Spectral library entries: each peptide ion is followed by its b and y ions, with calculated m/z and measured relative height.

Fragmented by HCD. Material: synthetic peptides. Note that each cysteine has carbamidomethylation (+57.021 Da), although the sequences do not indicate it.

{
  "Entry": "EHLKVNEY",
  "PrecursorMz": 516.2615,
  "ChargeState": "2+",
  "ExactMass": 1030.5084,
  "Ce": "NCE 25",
  "masses": [765.414, 267.109, 182.081, 451.740, 652.330, 425.725, 380.193, 850.442, 311.124, 425.167, 524.235, 607.356, 721.399],
  "heights": [10000, 6470, 5884, 5293, 4707, 4119, 2354, 2354, 1177, 1177, 1177, 1177, 1177],
  "ion": ["y6", "b2", "y1", "y7^2+", "y5", "b7^2+", "b3", "b7", "y2", "y3", "y4", "b5", "b6"]
}

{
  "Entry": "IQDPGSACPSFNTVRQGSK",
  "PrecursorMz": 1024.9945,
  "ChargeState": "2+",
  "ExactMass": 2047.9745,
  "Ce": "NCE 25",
  "masses": [846.910, 904.423, 1220.638, 829.351, 1380.669, 669.320, 357.177, 1692.812, 1807.839, 242.150, 575.326, 798.383, 889.485, 951.942, 1123.585, 1451.706, 1036.553, 1538.738],
  "heights": [10000, 1300, 1300, 600, 600, 500, 300, 300, 300, 200, 200, 200, 200, 200, 200, 200, 100, 100],
  "ion": ["y16^2+", "y17^2+", "y11", "b8", "y12", "b7", "b3", "y16", "y17", "b2", "y5", "y15^2+", "y8", "b18^2+", "y10", "y13", "y9", "y14"]
}

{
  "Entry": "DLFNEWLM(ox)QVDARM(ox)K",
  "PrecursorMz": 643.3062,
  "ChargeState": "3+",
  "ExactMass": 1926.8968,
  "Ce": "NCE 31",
  "masses": [229.118, 850.400, 776.866, 655.323, 562.284, 719.844, 521.286, 1010.476, 636.313, 505.742, 735.382, 863.440, 1123.560, 147.113, 376.187, 294.148, 450.249, 619.272, 318.660, 1309.639, 432.224, 817.885],
  "heights": [10000, 10000, 8701, 6802, 4399, 4199, 3799, 3601, 3301, 2500, 1801, 1801, 1600, 1400, 1000, 700, 700, 700, 400, 400, 300, 300],
  "ion": ["b2", "y13^2+", "y12^2+", "y10^2+", "y9^2+", "y11^2+", "y4", "y8", "y5", "y8^2+", "y6", "y7", "y9", "y1", "b3", "y2", "y3", "b5", "y5^2+", "y10", "y7^2+", "b13^2+"]
}

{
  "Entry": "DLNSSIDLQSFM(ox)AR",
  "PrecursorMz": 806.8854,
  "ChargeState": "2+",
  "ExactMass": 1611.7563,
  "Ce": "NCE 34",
  "masses": [983.461, 229.118, 627.292, 755.350, 343.161, 868.435, 1096.546, 1183.578, 175.119, 246.156, 430.193, 540.260, 393.191, 1270.610, 517.225, 1384.653, 745.336, 630.309, 858.420, 1367.615],
  "heights": [10000, 8154, 7231, 6309, 5078, 5078, 3691, 3538, 3076, 2461, 2307, 2307, 2000, 2000, 1538, 769, 615, 308, 308, 308],
  "ion": ["y8", "b2", "y5", "y6", "b3", "y7", "y9", "y10", "y1", "y2", "b4", "y4", "y3", "y11", "b5", "y12", "b7", "b6", "b8", "b12"]
}

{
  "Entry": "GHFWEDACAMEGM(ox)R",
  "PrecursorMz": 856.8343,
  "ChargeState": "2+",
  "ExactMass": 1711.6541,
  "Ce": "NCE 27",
  "masses": [195.088, 342.156, 1371.513, 1185.433, 1056.391, 1518.581, 941.364, 657.278, 870.327, 528.235, 772.305, 710.296, 379.176, 508.218, 639.259, 828.324, 843.342, 1003.373, 759.794, 1205.450, 175.119, 1334.493],
  "heights": [10000, 9302, 4700, 3301, 3201, 3000, 2600, 2400, 2000, 1801, 1700, 1500, 1300, 1200, 1100, 1100, 1100, 900, 700, 400, 300, 300],
  "ion": ["b2", "b3", "y11", "y10", "y9", "y12", "y8", "b5", "y7", "b4", "b6", "y6", "y3", "y4", "y5", "y13^2+", "b7", "b8", "y12^2+", "b10", "y1", "b11"]
}

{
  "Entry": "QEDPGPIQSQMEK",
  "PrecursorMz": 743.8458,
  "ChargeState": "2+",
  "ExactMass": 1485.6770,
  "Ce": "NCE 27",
  "masses": [557.782, 1114.556, 615.295, 960.482, 750.345, 373.135, 622.286, 1229.583, 258.108, 1017.503, 480.745, 147.113, 407.196, 276.155, 535.254, 509.255, 527.210, 737.346, 863.429],
  "heights": [10000, 7534, 3188, 3044, 2610, 2463, 2319, 2029, 1594, 1594, 1014, 724, 724, 580, 435, 290, 290, 290, 290],
  "ion": ["y10^2+", "y10", "y11^2+", "y8", "y6", "b3", "y5", "y11", "b2", "y9", "y8^2+", "y1", "y3", "y2", "y4", "y9^2+", "b5", "b7", "y7"]
}

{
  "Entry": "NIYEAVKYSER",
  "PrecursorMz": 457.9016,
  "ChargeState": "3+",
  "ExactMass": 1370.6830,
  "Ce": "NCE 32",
  "masses": [554.257, 572.785, 682.352, 491.254, 426.732, 852.457, 391.194, 781.420, 341.680, 175.119, 981.500, 228.134, 629.327, 304.162, 277.632, 1144.563],
  "heights": [10000, 7598, 7402, 5601, 4099, 4099, 3799, 2800, 2500, 1899, 1100, 900, 600, 400, 300, 100],
  "ion": ["y4", "y9^2+", "y5", "y8^2+", "y7^2+", "y7", "y3", "y6", "y5^2+", "y1", "y8", "b2", "y10^2+", "y2", "y4^2+", "y9"]
}